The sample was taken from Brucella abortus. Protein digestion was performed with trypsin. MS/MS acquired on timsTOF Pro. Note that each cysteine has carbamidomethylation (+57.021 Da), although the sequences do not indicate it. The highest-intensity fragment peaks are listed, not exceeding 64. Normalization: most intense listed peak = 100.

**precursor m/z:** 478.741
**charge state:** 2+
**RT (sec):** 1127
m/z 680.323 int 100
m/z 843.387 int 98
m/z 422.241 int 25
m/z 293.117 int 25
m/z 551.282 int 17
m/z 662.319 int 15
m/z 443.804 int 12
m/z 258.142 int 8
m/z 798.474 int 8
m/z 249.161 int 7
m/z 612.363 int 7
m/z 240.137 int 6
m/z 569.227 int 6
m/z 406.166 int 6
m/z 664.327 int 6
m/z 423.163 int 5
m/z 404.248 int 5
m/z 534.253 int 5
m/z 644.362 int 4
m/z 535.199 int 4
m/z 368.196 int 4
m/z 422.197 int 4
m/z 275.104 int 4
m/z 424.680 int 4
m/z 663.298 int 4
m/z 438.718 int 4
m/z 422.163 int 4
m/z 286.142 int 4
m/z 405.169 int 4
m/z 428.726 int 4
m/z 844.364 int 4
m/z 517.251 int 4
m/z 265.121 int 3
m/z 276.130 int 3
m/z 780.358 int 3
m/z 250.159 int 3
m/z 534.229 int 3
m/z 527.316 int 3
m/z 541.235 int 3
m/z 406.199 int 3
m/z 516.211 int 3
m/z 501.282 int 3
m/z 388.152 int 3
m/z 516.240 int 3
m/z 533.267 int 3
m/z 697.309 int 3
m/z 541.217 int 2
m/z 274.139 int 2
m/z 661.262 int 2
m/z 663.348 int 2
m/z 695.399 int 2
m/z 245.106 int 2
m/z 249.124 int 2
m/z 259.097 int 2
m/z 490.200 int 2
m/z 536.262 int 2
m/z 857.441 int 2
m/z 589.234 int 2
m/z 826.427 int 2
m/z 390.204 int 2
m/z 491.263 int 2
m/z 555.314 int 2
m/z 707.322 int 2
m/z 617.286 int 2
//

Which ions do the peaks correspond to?
249.161 -> a2 | 258.142 -> y2-NH3 | 406.199 -> b3 | 422.197 -> y6²⁺ | 422.241 -> y3 | 533.267 -> y4-H2O | 534.253 -> y4-NH3 | 551.282 -> y4 | 569.227 -> internal-YEEF | 662.319 -> y5-H2O | 663.298 -> y5-NH3 | 680.323 -> y5 | 843.387 -> y6

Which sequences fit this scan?
* IYEEFQK	99%

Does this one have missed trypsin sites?
Missed sites: 0.